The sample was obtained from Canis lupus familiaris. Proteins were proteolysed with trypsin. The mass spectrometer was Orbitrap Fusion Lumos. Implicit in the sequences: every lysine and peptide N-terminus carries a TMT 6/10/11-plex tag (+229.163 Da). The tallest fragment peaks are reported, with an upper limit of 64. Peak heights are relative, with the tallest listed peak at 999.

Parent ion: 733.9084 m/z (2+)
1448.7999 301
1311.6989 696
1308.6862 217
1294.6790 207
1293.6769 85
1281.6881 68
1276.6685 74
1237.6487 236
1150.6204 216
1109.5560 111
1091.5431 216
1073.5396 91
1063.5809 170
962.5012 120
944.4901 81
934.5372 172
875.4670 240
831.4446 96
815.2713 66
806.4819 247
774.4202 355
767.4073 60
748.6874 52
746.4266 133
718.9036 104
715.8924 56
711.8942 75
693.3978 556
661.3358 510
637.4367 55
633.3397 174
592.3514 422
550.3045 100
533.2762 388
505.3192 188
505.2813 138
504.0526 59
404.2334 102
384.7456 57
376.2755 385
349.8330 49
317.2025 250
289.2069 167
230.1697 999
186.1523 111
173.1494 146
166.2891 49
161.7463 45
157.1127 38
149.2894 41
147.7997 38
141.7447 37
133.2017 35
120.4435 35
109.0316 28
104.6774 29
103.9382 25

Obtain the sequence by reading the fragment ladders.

The precursor has m/z 733.9084 and charge 2+, which gives a neutral mass of 1465.802 Da.

We read the y series from the C-terminus, starting from water plus a proton (19.018):
y1 376.2755: +357.2577 = K(+229.16)
y2 505.3192: +129.0437 = E
y3 592.3514: +87.0322 = S
y4 693.3978: +101.0464 = T
y5 806.4819: +113.0841 = L/I
y6 934.5372: +128.0553 = Q
y7 1063.5809: +129.0437 = E
y8 1150.6204: +87.0395 = S
From: last y ion; to: whole peptide (MH+); difference: 316.19 = S with the terminal +229.16

b ladder (N-terminus first), start = proton (1.007):
b1 317.2025: +316.1952 = S with the terminal +229.16
b2 404.2334: +87.0309 = S
b3 533.2762: +129.0428 = E
b4 661.3358: +128.0596 = Q
b5 774.4202: +113.0844 = L/I
b6 875.4670: +101.0468 = T
b7 962.5012: +87.0342 = S
b8 1091.5431: +129.0419 = E
Step from the final b ion to the whole peptide (MH+ - H2O): 357.26 = K(+229.16)

The matching sequence is SSEQLTSEK, which has a calculated mass of 1465.803 Da. Note that the steps do not separate L from I.

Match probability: 0.99
Matched peaks:
y1 376.2755
y2 505.3192
y3 592.3514
y4 693.3978
y5 806.4819
y6 934.5372
y7 1063.5809
y8 1150.6204
b1 317.2025
b2 404.2334
b3 533.2762
b4 661.3358
b5 774.4202
b6 875.4670
b7 962.5012
b8 1091.5431
b7-H2O 944.4901
b8-H2O 1073.5396
a1 289.2069
a3 505.2813
a4 633.3397
a5 746.4266
whole tag 230.1697